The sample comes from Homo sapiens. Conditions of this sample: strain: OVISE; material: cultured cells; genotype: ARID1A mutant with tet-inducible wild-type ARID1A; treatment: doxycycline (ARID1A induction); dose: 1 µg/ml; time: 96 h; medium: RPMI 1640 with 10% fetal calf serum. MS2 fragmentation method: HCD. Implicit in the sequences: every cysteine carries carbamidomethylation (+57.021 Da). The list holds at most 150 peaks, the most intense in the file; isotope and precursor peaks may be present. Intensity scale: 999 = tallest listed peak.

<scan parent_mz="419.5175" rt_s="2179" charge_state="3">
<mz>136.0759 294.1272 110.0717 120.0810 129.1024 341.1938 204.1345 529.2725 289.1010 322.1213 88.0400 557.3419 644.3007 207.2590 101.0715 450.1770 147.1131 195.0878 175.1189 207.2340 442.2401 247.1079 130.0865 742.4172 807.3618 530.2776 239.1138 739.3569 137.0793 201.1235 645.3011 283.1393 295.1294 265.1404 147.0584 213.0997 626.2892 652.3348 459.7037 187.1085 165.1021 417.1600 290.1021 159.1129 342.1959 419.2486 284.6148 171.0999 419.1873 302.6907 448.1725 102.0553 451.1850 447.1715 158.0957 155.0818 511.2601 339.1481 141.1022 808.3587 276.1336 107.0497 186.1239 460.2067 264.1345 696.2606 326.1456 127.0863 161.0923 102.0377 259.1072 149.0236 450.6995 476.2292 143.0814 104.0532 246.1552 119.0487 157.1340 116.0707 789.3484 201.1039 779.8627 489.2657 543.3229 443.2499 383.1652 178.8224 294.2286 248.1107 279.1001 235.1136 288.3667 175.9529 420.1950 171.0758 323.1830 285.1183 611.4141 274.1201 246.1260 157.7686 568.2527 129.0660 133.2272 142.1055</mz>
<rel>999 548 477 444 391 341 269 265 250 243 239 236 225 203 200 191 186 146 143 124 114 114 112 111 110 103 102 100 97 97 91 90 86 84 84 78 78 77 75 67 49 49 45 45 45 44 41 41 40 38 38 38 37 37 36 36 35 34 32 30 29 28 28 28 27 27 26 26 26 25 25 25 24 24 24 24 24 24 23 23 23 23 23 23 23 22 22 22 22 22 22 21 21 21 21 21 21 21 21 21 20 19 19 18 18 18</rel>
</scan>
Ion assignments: y1 at 147.1131, y2 at 204.1345, y3 at 341.1938, y3^2+ at 171.0999, y4 at 442.2401, y5 at 529.2725, y5^2+ at 265.1404, y6 at 644.3007, y7 at 807.3618, b2 at 322.1213, b3 at 450.1770, y1-18 at 129.1024, y1-17 at 130.0865, y2-18 at 186.1239, y2-17 at 187.1085, y3-18 at 323.1830, y5-18 at 511.2601, y6-18 at 626.2892, y7-18 at 789.3484, y8-17^2+ at 459.7037, a1 at 147.0584, a2 at 294.1272, int. HG at 195.0878, int. TH at 239.1138, int. FQ at 276.1336, int. STH at 326.1456, int. STHG at 383.1652, immonium D at 88.0400, immonium Q at 101.0715, immonium M at 104.0532, immonium H at 110.0717, immonium F at 120.0810, immonium Y at 136.0759, immonium Y isotope at 137.0793, a2 isotope at 295.1294, y3 isotope at 342.1959, y8-17^2+ isotope at 460.2067, y5 isotope at 530.2776, y6 isotope at 645.3011, y7 isotope at 808.3587
Proposed sequence: [Carbamyl]-MFQYDSTHGK
Confidence: very strong
Other possibilities: none
Formula: C54H77N15O18S
Error: +1.2 ppm
Intensity explained: 68%
Backbone bonds with an ion: 8 of 9